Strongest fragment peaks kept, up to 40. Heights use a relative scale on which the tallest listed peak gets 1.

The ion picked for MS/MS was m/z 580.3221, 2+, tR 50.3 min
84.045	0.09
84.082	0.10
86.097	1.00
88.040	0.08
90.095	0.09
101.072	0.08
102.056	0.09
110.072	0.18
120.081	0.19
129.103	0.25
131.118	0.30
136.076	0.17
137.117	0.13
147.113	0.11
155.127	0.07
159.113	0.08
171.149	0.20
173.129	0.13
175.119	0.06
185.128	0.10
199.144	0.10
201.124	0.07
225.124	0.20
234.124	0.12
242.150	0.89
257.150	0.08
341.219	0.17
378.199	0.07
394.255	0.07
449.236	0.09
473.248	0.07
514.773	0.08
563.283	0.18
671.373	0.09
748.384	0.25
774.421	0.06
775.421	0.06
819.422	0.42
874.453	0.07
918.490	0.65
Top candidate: LQVAGEIASGSK
Confidence: very strong, 99%
Modifications: none; Formula: C49H86N14O18; Calculated monoisotopic mass: 1158.6245 Da; Matched intensity: 64%; Bonds covered: 6 of 11; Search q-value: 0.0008; Residues whose order the peaks leave open: L1-Q2, G5-I7, S9-S11
Peak annotations: 84.045 is E-H2O immonium; 84.082 is K-NH3 immonium; 86.097 is L/I immonium; 101.072 is Q immonium; 102.056 is E immonium; 129.103 is y1-H2O; 147.113 is y1; 185.128 is int IA; 225.124 is b2-NH3; 242.150 is b2; 341.219 is b3; 378.199 is y4; 449.236 is y5; 514.773 is y11-H2O++; 748.384 is y8; 819.422 is y9; 918.490 is y10

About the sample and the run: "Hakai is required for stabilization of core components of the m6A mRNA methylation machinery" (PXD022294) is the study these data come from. Material from Drosophila melanogaster was analysed. Recorded for this sample: strain: S2R+; material: cells; silac mix: Hakai knockdown (heavy) vs lacZ control knockdown (light), forward. Protease for the digest: trypsin. MS instrument: Q Exactive Plus | fragmentation: HCD.